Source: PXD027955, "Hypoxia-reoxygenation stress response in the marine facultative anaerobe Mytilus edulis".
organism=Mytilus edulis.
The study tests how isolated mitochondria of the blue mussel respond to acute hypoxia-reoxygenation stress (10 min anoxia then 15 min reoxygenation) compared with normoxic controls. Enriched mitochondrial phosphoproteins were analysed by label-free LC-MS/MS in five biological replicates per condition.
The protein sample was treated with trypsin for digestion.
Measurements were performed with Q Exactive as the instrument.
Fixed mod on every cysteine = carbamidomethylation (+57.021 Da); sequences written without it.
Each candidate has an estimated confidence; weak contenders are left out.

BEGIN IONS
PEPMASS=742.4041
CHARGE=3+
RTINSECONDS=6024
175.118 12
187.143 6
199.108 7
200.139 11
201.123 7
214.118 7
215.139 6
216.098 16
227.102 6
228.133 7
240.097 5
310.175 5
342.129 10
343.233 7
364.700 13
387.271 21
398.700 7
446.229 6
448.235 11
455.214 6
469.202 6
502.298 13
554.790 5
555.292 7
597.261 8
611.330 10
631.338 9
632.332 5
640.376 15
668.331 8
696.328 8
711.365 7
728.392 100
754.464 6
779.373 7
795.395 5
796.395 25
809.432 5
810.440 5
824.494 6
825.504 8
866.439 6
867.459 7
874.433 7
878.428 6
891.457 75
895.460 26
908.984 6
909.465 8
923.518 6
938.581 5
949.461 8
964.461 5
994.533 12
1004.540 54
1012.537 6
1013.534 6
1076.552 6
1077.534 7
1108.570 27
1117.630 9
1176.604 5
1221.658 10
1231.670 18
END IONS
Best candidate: KAPENQQVVNILYPEDLVR, almost certain
Chemical formula: C99H161N27O31 | Monoisotopic mass: 2224.1852 Da | Share of listed intensity explained: 77% | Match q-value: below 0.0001 | From protein: Small ribosomal subunit protein mS23 (MEDL_49869, A0A8S3U4E8) | Protein's organism: Mytilus edulis | Order not fixed by the main ion series: K1-A2, P3-Q6, L17-V18
Peaks accounted for: y_1+ = 175.118, int. PE-CO = 199.108, b_2+ = 200.139, int. VN = 214.118, int. PE = 227.102, int. QV = 228.133, int. PED = 342.129, y_6++ = 364.700, y_3+ = 387.271, b_7++ = 398.700, y_7++ = 446.229, b_8++ = 448.235, int. PEDL = 455.214, int. PENQ = 469.202, y_4+ = 502.298, b_10++ = 554.790, b_10++ 13C = 555.292, int. PENQQ = 597.261, b_11++ = 611.330, y_5+ = 631.338, b_6+ = 668.331, int. PENQQV = 696.328, y_6-NH3+ = 711.365, y_6+ = 728.392, b_7-NH3+ = 779.373, b_7+ = 796.395, y_7-NH3+ = 874.433, b_8-NH3+ = 878.428, y_7+ = 891.457, b_8+ = 895.460, b_9+ = 994.533, y_8+ = 1004.540, y_17++ = 1013.534, b_10+ = 1108.570, y_9+ = 1117.630, b_11+ = 1221.658, y_10+ = 1231.670